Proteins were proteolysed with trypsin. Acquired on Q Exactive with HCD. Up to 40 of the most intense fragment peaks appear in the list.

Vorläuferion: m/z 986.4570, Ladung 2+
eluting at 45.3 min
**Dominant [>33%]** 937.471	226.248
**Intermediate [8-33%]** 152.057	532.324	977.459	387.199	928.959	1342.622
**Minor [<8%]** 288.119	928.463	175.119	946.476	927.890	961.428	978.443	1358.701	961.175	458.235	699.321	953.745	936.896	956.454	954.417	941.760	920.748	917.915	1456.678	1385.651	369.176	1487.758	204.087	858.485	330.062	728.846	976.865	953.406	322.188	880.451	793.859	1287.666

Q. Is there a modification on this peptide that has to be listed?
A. Yes, the peptide bears phosphorylation on S13.

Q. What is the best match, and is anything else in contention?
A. DATVEAGDEKKES(ph)PIFR
Est. probability: 99%

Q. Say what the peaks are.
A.
m/z 937.47: parent-H3PO4^2+
m/z 532.32: y4
m/z 977.46: parent-H2O^2+
m/z 1342.62: b13-H3PO4
m/z 288.12: b3
m/z 175.12: y1
m/z 1358.70: y12-H3PO4
m/z 699.32: y5
m/z 956.45: y7
m/z 1456.68: y12
m/z 1385.65: y11
m/z 369.18: b4-H2O
m/z 1487.76: y13-H3PO4
m/z 858.49: y7-H3PO4
m/z 728.85: y12^2+
m/z 322.19: y2
m/z 1287.67: y11-H3PO4

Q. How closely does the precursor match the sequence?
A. That is an error of +0.4 ppm, since the calculated m/z is 986.4566.

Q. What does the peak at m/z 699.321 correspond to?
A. The ion at m/z 699.321 is y5, corresponding to the last 5 residues (SPIFR), charge 1+.

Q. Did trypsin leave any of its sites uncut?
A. Number missed: 2, directly after K10 and K11.